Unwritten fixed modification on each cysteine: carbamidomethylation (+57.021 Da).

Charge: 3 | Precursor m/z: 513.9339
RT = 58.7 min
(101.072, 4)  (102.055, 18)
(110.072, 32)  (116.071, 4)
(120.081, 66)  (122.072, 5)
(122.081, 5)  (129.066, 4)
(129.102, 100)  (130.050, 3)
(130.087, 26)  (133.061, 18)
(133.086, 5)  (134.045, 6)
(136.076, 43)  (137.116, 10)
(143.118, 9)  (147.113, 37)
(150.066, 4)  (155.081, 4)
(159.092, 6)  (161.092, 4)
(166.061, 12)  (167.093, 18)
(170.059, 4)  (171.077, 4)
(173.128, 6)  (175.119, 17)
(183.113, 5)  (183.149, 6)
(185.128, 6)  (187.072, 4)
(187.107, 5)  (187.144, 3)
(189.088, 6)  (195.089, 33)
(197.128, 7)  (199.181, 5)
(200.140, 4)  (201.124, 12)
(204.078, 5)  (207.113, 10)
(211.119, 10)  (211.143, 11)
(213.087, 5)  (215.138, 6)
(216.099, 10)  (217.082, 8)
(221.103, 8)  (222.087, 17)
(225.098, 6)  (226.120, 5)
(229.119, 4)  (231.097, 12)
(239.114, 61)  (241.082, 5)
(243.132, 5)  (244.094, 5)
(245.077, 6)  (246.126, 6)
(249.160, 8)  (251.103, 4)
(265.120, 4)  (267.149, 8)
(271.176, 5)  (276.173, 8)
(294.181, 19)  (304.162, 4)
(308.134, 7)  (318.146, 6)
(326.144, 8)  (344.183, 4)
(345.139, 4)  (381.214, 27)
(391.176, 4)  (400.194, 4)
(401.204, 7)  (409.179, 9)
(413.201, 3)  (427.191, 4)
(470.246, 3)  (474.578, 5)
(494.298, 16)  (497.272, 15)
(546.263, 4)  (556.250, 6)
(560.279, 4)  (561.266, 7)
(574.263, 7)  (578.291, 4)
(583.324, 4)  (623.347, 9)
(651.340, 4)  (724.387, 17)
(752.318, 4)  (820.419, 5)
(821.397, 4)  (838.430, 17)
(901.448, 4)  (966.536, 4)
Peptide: THSTFKNTEISFK [99%]
Share of listed intensity explained: 50%
Backbone bonds with an ion: 10 of 12
Measured neutral mass: 1538.780 Da
Fragment annotation:
102.055  imm. E
110.072  imm. H
120.081  imm. F
129.102  y1-H2O
130.087  y1-NH3
147.113  y1
211.119  a2
221.103  b2-H2O
239.114  b2
276.173  y2-H2O
294.181  y2
308.134  b3-H2O
326.144  b3
344.183  internal TEI
345.139  internal NTE
381.214  y3
400.194  b7-NH3 2+
409.179  b4-H2O
427.191  b4
494.298  y4
556.250  b5-H2O
574.263  b5
651.340  y11 2+
724.387  y6
820.419  y7-H2O
821.397  y7-NH3
838.430  y7

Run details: In terms of species, the sample is from Homo sapiens. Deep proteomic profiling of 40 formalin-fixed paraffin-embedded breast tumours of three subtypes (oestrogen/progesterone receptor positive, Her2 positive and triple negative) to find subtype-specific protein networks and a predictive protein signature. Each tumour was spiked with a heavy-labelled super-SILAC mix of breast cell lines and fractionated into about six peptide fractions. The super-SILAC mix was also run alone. Sample details: material: breast tumour tissue (FFPE) spiked with super-SILAC mix. The protease used was trypsin. The data were collected using HCD fragmentation.